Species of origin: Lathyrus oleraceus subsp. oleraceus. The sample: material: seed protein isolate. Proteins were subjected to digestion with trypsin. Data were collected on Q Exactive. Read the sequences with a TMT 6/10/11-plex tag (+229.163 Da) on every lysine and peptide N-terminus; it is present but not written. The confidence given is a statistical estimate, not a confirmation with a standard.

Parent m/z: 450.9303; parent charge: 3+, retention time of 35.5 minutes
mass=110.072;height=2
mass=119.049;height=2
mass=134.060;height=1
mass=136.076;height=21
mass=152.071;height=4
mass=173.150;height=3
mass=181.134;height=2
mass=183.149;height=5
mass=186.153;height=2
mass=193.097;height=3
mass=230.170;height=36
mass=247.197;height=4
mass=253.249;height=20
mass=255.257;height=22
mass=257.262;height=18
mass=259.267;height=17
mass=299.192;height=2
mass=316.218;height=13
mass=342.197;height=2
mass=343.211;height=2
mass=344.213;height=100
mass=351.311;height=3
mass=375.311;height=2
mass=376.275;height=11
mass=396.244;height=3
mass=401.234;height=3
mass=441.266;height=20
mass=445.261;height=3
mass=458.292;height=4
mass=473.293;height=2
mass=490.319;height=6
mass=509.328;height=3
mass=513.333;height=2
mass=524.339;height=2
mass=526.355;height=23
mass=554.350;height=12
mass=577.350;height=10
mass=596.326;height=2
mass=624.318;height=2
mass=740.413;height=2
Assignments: y1 (376.275) | b1 (344.213) | b2 (441.266) | b3 (554.350) | a1 (316.218) | a3 (526.355) | imm Y (136.076) | whole tag (230.170)
Proposed sequence: NPLEEYK
Estimated confidence: low
Other possibilities: LDSLDSNK picked at isotope +1 - very low